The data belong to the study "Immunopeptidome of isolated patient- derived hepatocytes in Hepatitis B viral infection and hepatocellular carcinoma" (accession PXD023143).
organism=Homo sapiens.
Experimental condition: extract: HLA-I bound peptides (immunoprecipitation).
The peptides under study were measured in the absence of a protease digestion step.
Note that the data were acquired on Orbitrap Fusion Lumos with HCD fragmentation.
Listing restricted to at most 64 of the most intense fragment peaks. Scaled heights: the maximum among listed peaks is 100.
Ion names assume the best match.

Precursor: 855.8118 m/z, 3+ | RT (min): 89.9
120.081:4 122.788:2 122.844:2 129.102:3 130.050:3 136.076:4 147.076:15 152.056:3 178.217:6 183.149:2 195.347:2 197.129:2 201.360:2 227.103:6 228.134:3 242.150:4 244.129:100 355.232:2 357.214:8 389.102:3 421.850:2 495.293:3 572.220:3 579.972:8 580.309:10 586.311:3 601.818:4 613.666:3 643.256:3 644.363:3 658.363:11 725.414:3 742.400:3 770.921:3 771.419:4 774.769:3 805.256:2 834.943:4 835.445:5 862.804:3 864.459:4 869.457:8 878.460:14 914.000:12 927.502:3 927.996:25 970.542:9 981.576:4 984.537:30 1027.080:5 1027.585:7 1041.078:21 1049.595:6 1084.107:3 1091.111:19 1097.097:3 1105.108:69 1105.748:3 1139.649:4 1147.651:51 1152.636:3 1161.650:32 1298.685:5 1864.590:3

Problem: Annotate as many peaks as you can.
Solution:
130.05  y1-NH3
136.08  immonium Y
147.08  y1
197.13  a2
227.10  y2-NH3
228.13  int(NI)
242.15  int(LQ)
244.13  y2
355.23  int(LLQ)
357.21  y3
601.82  b10^2
658.36  b11^2
742.40  b13^2
770.92  b14^2
771.42  b14^2 isotope
834.94  b15^2
835.45  b15^2 isotope
869.46  b16-H2O^2
878.46  b16^2
928.00  b17^2
984.54  b18^2
1041.08  b19^2
1049.60  y19^2
1105.11  b20^2
1152.64  b21-H2O^2
1161.65  b21^2
1298.69  b11-NH3

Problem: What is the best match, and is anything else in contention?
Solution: (pyro)-QLSRSRNITYLPAGQSVLLQLPQ (0.99)

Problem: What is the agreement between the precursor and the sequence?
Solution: The m/z calculates to 855.8098, so the error is +2.4 ppm.

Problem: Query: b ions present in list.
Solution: b10, b11, b13, b14, b15, b16, b17, b18, b19, b20 and b21.

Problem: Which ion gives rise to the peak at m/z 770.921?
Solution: Identity of m/z 770.921: b14^2 - the first 14 residues (QLSRSRNITYLPAG), charge 2+.

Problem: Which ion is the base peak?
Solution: m/z 244.129 = y2; the last 2 residues (PQ), charge 1+.